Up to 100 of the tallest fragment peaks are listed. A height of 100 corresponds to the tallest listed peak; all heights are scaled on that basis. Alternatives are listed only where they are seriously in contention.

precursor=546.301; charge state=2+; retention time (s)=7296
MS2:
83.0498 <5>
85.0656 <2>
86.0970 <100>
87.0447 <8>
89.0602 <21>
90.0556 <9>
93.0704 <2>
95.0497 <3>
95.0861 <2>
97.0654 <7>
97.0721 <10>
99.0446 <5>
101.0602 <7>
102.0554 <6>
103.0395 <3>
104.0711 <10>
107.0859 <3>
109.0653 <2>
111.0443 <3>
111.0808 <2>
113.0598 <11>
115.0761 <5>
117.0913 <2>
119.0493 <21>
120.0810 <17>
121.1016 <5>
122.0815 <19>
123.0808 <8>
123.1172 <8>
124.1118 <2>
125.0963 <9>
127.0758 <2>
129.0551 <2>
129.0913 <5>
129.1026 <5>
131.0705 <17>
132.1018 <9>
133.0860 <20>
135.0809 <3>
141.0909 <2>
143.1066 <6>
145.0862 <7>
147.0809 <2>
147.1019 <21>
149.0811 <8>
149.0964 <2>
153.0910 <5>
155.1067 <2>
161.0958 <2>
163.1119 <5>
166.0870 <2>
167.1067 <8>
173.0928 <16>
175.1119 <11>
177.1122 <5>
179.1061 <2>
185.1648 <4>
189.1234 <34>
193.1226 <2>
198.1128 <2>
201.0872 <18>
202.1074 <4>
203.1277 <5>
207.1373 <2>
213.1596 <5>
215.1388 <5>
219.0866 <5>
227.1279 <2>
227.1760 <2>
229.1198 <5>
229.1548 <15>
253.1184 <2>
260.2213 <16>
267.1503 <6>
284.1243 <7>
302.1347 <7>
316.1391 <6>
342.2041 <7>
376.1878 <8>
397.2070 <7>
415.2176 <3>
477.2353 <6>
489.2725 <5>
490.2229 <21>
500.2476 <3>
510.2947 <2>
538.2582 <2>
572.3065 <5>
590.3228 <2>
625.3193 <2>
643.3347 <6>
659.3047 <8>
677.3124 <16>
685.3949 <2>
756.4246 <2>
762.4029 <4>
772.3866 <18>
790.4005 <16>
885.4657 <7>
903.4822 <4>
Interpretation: AETLFDILVA (near certain)
Bond coverage: 7 of 9 | Source protein: eIF5-mimic protein 2 (BZW1, Q7L1Q6) | Protein's organism: Homo sapiens | Stretches of unproven order: A1-E2, F5-D6
Ions assigned: 86.0970 is immonium L/I, 189.1234 is y2, 201.0872 is b2, 772.3866 is b7-H2O, 120.0810 is immonium F, 677.3124 is b6, 173.0928 is a2, 790.4005 is b7, 90.0556 is y1, 376.1878 is int LFD, 659.3047 is b6-H2O, 885.4657 is b8-H2O, 302.1347 is b3, 342.2041 is int DIL, 397.2070 is b4-H2O, 284.1243 is b3-H2O, 477.2353 is int TLFD, 102.0554 is immonium E, 489.2725 is int LFDI, 762.4029 is a7, 903.4822 is b8, 415.2176 is b4

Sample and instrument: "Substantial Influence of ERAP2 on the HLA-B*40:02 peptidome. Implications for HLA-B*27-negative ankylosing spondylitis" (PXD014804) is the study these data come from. The sample derives from Homo sapiens. Conditions of this sample: strain: HMy2.C1R transfected with HLA-B*40:02; material: B lymphoblastoid cells; extract: HLA class I-bound peptides (W6/32 immunoaffinity, acid elution). Keep in mind that nobody digested this sample with a protease before measuring it. MS/MS on Q Exactive, fragmentation by HCD.